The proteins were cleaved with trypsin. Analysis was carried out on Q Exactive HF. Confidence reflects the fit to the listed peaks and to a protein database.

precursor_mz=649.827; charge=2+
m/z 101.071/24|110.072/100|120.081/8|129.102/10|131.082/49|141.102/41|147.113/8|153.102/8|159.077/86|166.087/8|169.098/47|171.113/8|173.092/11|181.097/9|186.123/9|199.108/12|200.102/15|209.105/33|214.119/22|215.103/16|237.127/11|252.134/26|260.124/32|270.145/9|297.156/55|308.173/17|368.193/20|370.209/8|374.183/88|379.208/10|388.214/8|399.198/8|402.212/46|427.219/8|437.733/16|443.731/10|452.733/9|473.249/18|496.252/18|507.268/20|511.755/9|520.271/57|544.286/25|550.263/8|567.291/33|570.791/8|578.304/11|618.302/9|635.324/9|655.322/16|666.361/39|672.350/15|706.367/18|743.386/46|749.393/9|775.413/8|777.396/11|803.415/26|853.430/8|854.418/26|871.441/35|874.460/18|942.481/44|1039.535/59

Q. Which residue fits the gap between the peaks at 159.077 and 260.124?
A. Between the peaks lies a gap of 101.047, matching threonine (T), for which the residue mass is 101.048.

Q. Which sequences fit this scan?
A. SATPAQAQAVHAF - very strong

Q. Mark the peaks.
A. 101.07 is Imm-Q, 110.07 is Imm-H, 120.08 is Imm-F, 131.08 is a2, 141.10 is int PA-28, 159.08 is b2, 166.09 is y1, 169.10 is int PA, 171.11 is int AV, 173.09 is int AT, 181.10 is int TP-18, 199.11 is int TP, 200.10 is int AQ, 209.11 is int HA, 237.13 is y2, 252.13 is int ATP-18, 260.12 is b3, 270.15 is int ATP, 297.16 is int PAQ, 308.17 is int AVH, 368.19 is int PAQA, 370.21 is int AQAV, 374.18 is y3, 379.21 is int AVHA, 399.20 is int AQAQ, 473.25 is y4, 496.25 is int PAQAQ, 511.76 is y10-17^2, 520.27 is y10^2, 544.29 is y5, 567.29 is b12^2, 570.79 is y11^2, 655.32 is y6-17, 672.35 is y6, 743.39 is y7, 854.42 is y8-17, 871.44 is y8, 942.48 is y9, 1039.54 is y10

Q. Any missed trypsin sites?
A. None were missed.

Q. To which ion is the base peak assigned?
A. You are looking at Imm-H at m/z 110.072, which corresponds to the immonium ion of histidine.